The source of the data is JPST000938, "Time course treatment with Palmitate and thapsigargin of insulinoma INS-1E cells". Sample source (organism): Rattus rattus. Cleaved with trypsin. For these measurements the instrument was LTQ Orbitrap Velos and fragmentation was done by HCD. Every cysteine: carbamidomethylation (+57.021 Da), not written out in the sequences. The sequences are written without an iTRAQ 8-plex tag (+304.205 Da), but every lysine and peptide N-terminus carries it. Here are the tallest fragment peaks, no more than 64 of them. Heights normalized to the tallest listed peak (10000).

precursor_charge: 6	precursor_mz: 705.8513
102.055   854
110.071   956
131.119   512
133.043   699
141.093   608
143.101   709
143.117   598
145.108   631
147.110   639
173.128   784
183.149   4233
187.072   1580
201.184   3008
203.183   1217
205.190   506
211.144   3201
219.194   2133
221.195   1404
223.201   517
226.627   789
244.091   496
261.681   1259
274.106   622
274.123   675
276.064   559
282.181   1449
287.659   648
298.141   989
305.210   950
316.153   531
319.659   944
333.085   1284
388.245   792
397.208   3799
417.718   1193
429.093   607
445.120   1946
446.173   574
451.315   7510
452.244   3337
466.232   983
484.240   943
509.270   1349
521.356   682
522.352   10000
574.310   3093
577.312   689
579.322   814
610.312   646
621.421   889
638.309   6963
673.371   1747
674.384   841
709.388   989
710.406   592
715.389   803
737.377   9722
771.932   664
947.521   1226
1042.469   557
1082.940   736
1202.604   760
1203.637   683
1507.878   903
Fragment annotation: immonium E = 102.055; immonium H = 110.071; immonium C(cam) = 133.043; int(PL-CO) = 183.149; int(GE) = 187.072; int(PL) = 211.144; int(EN) = 244.091; y2++ = 261.681; int(ADS) = 274.106; int(LC) = 274.123; int(CD) = 276.064; int(PLA) = 282.181; int(DSI-H2O) = 298.141; tag ion = 305.210; int(DSI) = 316.153; int(CDG) = 333.085; int(PLAD) = 397.208; int(LCDG) = 446.173; y1 = 451.315; b1 = 452.244; int(PLADS) = 484.240; b2 = 509.270; y2 = 522.352; b3-CH4SO = 574.310; a3 = 610.312; y3 = 621.421; b3 = 638.309; b4-CH4SO = 673.371; b4-CH4SO 13C = 674.384; a4 = 709.388; b4 = 737.377; b6 = 947.521; b9-H2O = 1202.604
First choice: M[Oxidation]GEVPLADSILCDGLTDAFHNYHM[Oxidation]GITAENVAK 90%
Mass error: -1.2 ppm; Bonds covered: 8 of 32; Measured neutral mass: 4229.064 Da; Residues whose order the peaks leave open: P5-L6, A7-N30